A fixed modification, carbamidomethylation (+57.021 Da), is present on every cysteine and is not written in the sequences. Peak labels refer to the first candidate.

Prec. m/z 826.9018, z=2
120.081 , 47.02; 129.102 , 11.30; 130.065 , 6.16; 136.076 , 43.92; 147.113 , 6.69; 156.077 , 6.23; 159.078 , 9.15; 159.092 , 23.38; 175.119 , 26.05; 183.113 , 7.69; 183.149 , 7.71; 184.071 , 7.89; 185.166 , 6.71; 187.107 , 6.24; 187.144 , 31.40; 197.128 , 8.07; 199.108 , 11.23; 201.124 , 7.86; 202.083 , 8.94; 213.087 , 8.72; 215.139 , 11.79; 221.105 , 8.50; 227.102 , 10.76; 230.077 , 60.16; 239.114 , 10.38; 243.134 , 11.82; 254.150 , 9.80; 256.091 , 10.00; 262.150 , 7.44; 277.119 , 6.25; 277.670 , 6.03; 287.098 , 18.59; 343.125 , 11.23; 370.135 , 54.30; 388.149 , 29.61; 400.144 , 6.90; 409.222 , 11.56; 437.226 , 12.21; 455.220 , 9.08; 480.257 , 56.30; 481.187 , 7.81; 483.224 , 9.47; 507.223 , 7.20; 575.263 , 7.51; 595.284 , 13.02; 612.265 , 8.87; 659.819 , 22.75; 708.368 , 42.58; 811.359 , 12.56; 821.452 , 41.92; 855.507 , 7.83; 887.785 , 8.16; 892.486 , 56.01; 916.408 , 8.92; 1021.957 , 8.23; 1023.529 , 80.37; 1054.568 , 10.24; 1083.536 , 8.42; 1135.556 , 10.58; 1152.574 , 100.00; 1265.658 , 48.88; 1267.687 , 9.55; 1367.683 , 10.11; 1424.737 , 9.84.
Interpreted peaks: 175.119 is y1 +R | 262.150 is y2 +S | 409.222 is y3 +F | 480.257 is y4 +A | 595.284 is y5 +D | 708.368 is y6 +L | 821.452 is y7 +L | 892.486 is y8 +A | 1023.529 is y9 +M | 1152.574 is y10 +E | 1265.658 is y11 +I | 230.077 is b2 +ND | 287.098 is b3 +G | 388.149 is b4 +T | 1135.556 is y10-NH3 | 370.135 is b4-H2O | 483.224 is b5-H2O | 612.265 is b6-H2O | 202.083 is a2 | 159.078 is int. GT | 187.144 is int. TI-CO | 197.128 is int. TI-H2O | 215.139 is int. TI | 243.134 is int. IE | 120.081 is imm(F)
Top candidate: NDGTIEMALLDAFSR
Estimated probability: 0.99
Modifications: none
Molecular formula: C70H113N19O25S
Theoretical neutral mass: 1651.7876 Da
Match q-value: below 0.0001
Neutral mass: 1651.789 Da
Stretches of unproven order: N1-D2

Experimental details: Proteins were proteolysed with trypsin. Fragmentation | HCD.